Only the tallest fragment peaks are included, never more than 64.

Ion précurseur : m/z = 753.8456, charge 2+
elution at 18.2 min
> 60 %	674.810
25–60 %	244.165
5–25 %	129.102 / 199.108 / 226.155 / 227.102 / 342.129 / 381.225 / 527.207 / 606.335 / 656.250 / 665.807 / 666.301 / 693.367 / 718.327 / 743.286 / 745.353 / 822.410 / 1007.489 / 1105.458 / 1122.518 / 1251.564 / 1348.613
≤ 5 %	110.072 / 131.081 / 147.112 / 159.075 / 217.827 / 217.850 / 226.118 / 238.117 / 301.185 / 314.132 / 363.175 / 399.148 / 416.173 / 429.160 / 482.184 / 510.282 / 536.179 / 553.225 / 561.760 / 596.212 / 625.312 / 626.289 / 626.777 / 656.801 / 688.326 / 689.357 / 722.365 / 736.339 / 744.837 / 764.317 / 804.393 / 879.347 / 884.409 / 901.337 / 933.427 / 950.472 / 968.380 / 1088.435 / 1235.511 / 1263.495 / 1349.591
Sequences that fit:
  ASPEDGQESPQHPK [99%]
PTMs: none
Elemental formula: C62H95N19O25
Precursor error: +1.3 ppm
Matched intensity: 82%
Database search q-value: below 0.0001
From protein: Calcineurin-binding protein cabin-1 (Cabin1, G3X8Q1)
Residues: 1694-1707
Taxon: Mus musculus
Observed mass: 1505.677 Da
Order not shown by the fragments: P10-Q11
Marked peaks: 147.112: y1 | 244.165: y2 | 381.225: y3 | 606.335: y5 | 693.367: y6 | 822.410: y7 | 950.472: y8 | 1007.489: y9 | 1122.518: y10 | 561.760: y10(2+) | 1251.564: y11 | 626.289: y11(2+) | 1348.613: y12 | 674.810: y12(2+) | 718.327: y13(2+) | 159.075: b2 | 129.102: y1-H2O | 226.155: y2-H2O | 804.393: y7-H2O | 665.807: y12-H2O(2+) | 666.301: y12-NH3(2+) | 238.117: b3-H2O | 482.184: b5-H2O | 131.081: a2 | 744.837: prec-H2O(2+) | 199.108: internal-PE-CO | 226.118: internal-PQ | 227.102: internal-PE | 314.132: internal-SPE | 342.129: internal-PED | 363.175: internal-PQH | 399.148: internal-PEDG | 429.160: internal-SPED | 527.207: internal-PEDGQ | 656.250: internal-PEDGQE | 110.072: H immonium

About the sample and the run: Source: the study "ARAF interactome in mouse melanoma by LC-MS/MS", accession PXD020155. The biological material was derived from Mus musculus. Enzyme used for proteolysis: trypsin. Spectra were recorded on Q Exactive HF-X using HCD fragmentation.